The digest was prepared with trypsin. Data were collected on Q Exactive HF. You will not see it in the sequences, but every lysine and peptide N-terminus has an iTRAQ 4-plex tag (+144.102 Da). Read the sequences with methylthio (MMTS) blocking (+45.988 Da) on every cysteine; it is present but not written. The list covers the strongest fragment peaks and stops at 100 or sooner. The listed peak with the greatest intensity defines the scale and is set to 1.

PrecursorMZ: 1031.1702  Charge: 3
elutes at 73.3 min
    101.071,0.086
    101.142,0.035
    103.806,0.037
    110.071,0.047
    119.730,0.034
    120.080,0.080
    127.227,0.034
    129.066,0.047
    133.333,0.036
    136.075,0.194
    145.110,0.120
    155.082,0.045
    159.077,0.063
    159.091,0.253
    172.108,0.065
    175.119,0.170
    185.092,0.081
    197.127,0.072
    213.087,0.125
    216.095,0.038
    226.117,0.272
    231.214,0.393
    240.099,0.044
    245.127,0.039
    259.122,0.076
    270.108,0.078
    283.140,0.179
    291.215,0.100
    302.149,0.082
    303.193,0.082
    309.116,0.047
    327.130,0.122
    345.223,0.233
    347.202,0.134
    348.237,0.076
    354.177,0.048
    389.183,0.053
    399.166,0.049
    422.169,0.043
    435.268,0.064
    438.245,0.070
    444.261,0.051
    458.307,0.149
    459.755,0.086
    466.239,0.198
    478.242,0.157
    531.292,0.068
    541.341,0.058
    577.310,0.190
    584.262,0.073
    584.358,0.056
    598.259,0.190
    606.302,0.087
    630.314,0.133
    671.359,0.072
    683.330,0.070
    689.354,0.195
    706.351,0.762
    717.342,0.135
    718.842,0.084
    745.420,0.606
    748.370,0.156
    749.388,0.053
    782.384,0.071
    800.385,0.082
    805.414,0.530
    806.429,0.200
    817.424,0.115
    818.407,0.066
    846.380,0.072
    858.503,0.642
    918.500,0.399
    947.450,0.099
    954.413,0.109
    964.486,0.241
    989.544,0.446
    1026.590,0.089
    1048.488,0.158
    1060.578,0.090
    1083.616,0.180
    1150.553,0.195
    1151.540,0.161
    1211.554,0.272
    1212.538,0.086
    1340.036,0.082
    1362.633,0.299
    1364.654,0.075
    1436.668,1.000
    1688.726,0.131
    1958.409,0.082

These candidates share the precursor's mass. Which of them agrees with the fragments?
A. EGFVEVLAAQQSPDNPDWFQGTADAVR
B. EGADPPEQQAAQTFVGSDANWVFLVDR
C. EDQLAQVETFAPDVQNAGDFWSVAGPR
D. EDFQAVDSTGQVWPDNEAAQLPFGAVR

Option: A; peptide: EGFVEVLAAQQSPDNPDWFQGTADAVR. Compare the matched b and y ions: 15 for A, 1 for B, 3 for C and 4 for D.

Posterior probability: 99%
Ion assignments: immonium Q = 101.071, immonium F = 120.080, tag ion = 145.110, immonium W = 159.091, y1 = 175.119, int PDN = 327.130, y3 = 345.223, int PDW = 399.166, b3 = 478.242, y5 = 531.292, b4 = 577.310, y7-H2O = 671.359, y7 = 689.354, b5 = 706.351, y8-NH3 = 800.385, b6 = 805.414, y8 = 817.424, b7 = 918.500, y9-NH3 = 947.450, y9 = 964.486, b8 = 989.544, b9 = 1060.578, y10 = 1150.553, y12 = 1362.633